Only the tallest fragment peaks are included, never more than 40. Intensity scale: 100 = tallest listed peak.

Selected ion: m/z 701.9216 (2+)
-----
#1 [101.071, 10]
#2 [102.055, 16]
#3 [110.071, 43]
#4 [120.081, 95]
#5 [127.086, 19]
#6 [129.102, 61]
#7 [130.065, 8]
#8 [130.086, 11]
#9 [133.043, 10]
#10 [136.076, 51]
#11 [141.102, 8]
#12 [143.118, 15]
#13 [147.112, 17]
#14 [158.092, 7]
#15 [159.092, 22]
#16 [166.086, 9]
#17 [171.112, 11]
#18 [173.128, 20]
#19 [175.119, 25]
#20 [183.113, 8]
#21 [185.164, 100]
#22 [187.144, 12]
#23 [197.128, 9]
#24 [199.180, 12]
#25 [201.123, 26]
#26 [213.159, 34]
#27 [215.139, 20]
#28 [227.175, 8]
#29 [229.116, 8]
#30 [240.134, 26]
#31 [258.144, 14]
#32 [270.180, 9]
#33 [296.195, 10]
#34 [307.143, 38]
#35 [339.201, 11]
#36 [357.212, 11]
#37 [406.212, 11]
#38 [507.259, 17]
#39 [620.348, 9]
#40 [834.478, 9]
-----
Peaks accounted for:
129.10	y1-H2O
130.09	y1-NH3
133.04	imm(C(cam))
147.11	y1
185.16	a2
213.16	b2
240.13	int IGS-H2O
258.14	int IGS
270.18	b3
307.14	y2
339.20	b4-H2O
357.21	b4
406.21	y3
507.26	y4
620.35	y5
834.48	y7
Peptide candidates:
#1 VIGSLVTLLTVC(cam)K, 99%
PTMs: carbamidomethylation on C12 | Chemical formula: C63H115N15O18S | Monoisotopic mass: 1401.8265 Da | Precursor mass error: +1.5 ppm | Bonds covered: 9 of 12

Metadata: The protease used was trypsin. The experiment used HCD for fragmentation.